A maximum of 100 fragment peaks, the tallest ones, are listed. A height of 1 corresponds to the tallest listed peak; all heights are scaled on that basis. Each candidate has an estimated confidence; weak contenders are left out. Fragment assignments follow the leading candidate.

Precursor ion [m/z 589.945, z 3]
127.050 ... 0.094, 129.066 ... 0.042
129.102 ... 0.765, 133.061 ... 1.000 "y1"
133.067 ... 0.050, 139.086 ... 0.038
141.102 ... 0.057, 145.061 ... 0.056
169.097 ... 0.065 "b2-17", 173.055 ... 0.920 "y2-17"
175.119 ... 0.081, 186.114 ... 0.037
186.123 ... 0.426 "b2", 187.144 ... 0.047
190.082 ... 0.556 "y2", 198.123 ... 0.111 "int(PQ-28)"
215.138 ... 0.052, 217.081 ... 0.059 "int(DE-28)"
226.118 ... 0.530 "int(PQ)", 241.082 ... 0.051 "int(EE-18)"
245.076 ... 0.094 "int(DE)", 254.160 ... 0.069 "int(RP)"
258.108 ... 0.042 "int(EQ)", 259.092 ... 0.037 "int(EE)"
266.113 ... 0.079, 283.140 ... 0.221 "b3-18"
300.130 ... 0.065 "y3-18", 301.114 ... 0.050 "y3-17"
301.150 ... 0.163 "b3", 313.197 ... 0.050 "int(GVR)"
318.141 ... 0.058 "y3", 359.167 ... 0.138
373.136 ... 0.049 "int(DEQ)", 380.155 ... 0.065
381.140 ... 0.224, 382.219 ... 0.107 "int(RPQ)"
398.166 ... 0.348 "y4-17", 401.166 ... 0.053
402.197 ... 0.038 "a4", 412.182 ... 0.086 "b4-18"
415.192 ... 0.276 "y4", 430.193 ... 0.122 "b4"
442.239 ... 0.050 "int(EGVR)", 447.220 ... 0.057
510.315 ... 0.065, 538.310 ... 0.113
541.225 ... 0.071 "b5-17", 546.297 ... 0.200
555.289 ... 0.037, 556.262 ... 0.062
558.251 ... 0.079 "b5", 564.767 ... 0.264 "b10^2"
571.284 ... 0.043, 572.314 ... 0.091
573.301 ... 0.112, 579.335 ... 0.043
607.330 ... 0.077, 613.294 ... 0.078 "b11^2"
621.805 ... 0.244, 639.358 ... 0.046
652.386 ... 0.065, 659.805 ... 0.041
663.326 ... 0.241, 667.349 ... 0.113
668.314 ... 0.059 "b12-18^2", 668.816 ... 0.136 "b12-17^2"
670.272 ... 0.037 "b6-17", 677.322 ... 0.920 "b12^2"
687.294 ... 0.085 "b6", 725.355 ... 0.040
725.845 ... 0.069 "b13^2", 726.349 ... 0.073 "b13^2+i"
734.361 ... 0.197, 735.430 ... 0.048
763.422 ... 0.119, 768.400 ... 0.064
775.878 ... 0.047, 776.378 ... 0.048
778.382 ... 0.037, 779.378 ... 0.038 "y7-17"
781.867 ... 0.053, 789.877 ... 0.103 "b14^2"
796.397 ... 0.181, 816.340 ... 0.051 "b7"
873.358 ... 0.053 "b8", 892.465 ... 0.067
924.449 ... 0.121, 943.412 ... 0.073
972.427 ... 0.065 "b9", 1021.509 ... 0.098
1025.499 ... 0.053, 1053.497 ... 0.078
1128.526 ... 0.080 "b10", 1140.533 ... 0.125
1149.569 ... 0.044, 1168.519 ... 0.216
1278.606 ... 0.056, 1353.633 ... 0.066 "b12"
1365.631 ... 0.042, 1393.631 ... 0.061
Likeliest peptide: GKDEQEEGVRPQPQGN
P(correct): 99%
Runners-up: n/a
Mods: none
Calculated mass: 1766.8184 Da
Backbone bonds with an ion: 14 of 15
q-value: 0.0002
Organism: Marchantia polymorpha
Termini: one end was not made by the enzyme
Stretches of unproven order: G1-K2

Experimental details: The sample was obtained from Marchantia polymorpha. Digestion enzyme: trypsin. Spectra from Orbitrap Exploris 480, fragmentation method HCD.